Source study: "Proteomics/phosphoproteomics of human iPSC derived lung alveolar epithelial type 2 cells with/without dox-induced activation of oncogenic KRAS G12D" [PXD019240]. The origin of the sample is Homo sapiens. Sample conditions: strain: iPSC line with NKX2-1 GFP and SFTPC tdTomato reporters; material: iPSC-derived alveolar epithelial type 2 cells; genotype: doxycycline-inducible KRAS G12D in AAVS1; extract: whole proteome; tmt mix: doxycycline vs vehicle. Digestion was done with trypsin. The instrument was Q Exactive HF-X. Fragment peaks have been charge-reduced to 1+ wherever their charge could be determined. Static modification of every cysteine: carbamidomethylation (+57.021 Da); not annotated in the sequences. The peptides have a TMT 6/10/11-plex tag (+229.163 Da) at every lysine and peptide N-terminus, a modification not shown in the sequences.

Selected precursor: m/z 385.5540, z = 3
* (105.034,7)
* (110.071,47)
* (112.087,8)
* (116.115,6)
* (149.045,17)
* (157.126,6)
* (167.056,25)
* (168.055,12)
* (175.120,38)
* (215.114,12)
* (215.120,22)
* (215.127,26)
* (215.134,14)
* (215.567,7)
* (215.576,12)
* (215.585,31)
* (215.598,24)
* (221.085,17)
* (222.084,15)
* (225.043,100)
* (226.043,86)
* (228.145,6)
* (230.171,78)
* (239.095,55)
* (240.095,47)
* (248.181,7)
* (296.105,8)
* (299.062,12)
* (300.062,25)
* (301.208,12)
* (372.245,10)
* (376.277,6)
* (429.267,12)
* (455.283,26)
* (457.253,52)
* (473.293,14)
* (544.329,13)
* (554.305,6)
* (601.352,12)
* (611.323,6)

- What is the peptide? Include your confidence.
  AATAGPPNAR (confidence 99%)

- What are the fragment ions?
  175.120 (y(1)); 457.253 (y(4)); 554.305 (y(5)); 611.323 (y(6)); 301.208 (b(1)); 372.245 (b(2)); 473.293 (b(3)); 544.329 (b(4)); 601.352 (b(5)); 228.145 (y(2)-H2O); 455.283 (b(3)-H2O); 112.087 (immonium R-NH3); 230.171 (tag ion)

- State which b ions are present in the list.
  b1, b2, b3, b4 and b5.